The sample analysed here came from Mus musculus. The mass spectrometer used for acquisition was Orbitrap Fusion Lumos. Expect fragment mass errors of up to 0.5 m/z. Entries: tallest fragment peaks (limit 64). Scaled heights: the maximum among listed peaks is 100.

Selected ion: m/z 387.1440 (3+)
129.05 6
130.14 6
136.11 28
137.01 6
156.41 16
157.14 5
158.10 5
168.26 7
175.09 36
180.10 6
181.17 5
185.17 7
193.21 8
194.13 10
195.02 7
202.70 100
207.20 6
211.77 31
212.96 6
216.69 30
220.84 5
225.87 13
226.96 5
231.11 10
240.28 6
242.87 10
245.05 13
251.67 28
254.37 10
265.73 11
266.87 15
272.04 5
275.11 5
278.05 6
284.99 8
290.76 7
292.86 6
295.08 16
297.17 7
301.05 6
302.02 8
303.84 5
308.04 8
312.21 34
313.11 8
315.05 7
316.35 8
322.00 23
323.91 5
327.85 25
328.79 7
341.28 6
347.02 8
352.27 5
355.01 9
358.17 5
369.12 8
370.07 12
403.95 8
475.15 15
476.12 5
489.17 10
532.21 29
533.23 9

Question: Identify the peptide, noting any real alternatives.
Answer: S(+79.97)RS(+79.97)HGYHR (prob. 0.95)

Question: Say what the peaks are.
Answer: 136.11 [Y immonium], 175.09 [y1], 265.73 [b4-98(2+)], 266.87 [y4(2+)], 295.08 [y2-17], 312.21 [y2], 475.15 [y3], 476.12 [y3 isotope], 532.21 [y4], 533.23 [y4 isotope]

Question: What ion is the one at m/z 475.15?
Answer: mz=475.15; ion=y3; description=the last 3 residues (YHR), charge 1+

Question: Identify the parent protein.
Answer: E3 ubiquitin-protein ligase RBBP6 (Rbbp6, P97868), residues 749 to 756.

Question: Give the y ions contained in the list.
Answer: y1, y2, y3 and y4.